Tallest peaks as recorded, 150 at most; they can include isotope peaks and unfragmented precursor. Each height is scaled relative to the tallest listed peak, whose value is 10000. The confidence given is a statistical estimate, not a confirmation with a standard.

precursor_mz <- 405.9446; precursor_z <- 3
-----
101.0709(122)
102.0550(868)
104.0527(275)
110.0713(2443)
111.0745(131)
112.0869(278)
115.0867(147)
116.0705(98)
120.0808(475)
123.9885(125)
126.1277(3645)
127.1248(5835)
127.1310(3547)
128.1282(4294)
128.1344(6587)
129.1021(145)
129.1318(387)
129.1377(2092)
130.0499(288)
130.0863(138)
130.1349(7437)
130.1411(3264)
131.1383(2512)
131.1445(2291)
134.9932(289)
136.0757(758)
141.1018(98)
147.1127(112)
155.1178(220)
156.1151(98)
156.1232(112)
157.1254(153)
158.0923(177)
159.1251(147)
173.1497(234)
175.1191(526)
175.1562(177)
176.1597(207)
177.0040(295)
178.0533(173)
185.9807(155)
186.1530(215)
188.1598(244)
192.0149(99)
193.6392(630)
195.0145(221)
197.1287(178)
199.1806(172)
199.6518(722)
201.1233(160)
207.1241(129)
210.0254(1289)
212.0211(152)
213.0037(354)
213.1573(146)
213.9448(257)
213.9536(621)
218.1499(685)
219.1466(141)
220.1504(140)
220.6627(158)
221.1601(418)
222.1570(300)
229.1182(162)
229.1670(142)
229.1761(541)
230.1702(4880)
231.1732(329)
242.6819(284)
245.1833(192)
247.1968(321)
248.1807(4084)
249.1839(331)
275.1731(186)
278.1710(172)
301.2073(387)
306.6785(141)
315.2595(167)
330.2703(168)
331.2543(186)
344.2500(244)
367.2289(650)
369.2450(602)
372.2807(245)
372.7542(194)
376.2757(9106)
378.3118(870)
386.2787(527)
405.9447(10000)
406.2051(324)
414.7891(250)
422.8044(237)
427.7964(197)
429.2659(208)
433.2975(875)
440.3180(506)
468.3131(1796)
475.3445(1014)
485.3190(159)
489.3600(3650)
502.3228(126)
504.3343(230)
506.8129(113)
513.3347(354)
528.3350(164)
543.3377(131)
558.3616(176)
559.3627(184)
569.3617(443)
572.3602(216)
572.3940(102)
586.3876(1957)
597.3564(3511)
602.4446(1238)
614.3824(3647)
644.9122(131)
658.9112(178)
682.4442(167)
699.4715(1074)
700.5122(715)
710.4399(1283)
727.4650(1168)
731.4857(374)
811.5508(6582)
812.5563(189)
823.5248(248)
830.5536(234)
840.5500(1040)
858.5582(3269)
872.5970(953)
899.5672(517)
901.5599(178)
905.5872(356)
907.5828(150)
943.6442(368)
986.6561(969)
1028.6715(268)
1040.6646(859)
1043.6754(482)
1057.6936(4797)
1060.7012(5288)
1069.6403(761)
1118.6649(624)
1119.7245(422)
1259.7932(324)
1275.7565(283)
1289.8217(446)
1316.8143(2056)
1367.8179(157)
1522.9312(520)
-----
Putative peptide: AANK[TMT6plex]LIK[TMT6plex] (confidence 35%); alternatively AANK[TMT6plex]ILK[TMT6plex] (confidence 35%)
Precursor neutral mass: 1214.812 Da
Peak labels (top candidate):
* 115.0867 = a2
* 126.1277 = reporter
* 127.1248 = reporter
* 127.1310 = reporter
* 128.1282 = reporter
* 128.1344 = reporter
* 129.1318 = reporter
* 129.1377 = reporter
* 130.1349 = reporter
* 130.1411 = reporter
* 131.1383 = reporter
* 131.1445 = reporter
* 230.1702 = cleaved tag
* 231.1732 = cleaved tag iso1
* 245.1833 = y2++
* 376.2757 = y1
* 405.9447 = p+++
* 489.3600 = y2
* 586.3876 = a4
* 597.3564 = b4-NH3
* 602.4446 = y3
* 614.3824 = b4
* 699.4715 = a5
* 710.4399 = b5-NH3
* 727.4650 = b5
* 812.5563 = a6
* 823.5248 = b6-NH3
* 840.5500 = b6

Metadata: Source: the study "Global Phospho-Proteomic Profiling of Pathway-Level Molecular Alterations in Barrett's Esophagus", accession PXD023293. In terms of species, the sample is from Homo sapiens. Conditions of this sample: material: esophageal biopsy; multiplexed: Barrett's esophagus, paired adjacent normal and non-Barrett's control biopsies. The digesting enzyme was trypsin. Mass spectrometer: Q Exactive HF-X. Note that fragments of known charge are reported as if singly charged.